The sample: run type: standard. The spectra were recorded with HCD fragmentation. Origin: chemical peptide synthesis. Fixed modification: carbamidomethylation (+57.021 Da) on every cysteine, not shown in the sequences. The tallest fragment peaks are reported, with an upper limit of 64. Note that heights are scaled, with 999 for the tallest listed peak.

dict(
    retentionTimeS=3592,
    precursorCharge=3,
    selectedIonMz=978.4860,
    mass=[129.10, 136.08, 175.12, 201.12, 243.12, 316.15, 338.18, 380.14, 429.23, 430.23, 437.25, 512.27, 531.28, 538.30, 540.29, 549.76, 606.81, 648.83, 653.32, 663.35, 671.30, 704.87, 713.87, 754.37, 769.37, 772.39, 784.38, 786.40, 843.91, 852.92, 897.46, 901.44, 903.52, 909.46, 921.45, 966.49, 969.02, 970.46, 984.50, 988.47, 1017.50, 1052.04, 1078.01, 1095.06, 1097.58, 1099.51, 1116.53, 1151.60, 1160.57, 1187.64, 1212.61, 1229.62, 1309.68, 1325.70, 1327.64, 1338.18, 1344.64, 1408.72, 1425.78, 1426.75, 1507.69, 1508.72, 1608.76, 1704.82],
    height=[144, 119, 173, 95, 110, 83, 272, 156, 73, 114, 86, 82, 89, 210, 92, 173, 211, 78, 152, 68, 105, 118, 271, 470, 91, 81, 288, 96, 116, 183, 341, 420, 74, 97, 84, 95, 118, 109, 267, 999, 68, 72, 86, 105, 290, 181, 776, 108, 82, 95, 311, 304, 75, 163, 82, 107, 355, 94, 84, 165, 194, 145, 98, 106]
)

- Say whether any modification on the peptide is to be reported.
  No reportable modification.

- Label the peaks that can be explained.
  175.12 = y1+ +R, 338.18 = y2+ +Y, 437.25 = y3+ +V, 538.30 = y4+ +T, 653.32 = y5+ +D, 754.37 = y6+ +T, 901.44 = y7+ +F, 988.47 = y8+ +S, 1116.53 = y9+ +Q, 1229.62 = y10+ +I, 1344.64 = y11+ +D, 1507.69 = y12+ +Y, 1608.76 = y13+ +T, 671.30 = b6+, 784.38 = b7+ +I, 897.46 = b8+ +L, 984.50 = b9+ +S, 1097.58 = b10+ +I, 1212.61 = b11+ +D, 606.81 = b11++, 1325.70 = b12+ +L, 663.35 = b12++, 1426.75 = b13+ +T, 713.87 = b13++, 1704.82 = b15+ +YD, 852.92 = b15++, 909.46 = b16++ +I, 970.46 = y8-H2O+, 1099.51 = y9-NH3+, 549.76 = y9-H2O++, 966.49 = b9-H2O+, 540.29 = b10-H2O++, 1408.72 = b13-H2O+, 704.87 = b13-H2O++, 786.40 = b14-H2O++, 843.91 = b15-H2O++, 201.12 = int LS, 316.15 = int SID, 380.14 = int TYD, 429.23 = int LSID, 136.08 = Y immonium

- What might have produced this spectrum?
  {"KPDNSEILSIDLTYDIQSFTDTVYR": "99%"}

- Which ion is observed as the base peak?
  You are looking at y8+ at m/z 988.47, which corresponds to the last 8 residues (SFTDTVYR), charge 1+.

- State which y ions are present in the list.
  y1, y2, y3, y4, y5, y6, y7, y8, y9, y10, y11, y12 and y13.

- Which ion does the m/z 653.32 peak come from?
  mz=653.32; ion=y5+; description=the last 5 residues (DTVYR), charge 1+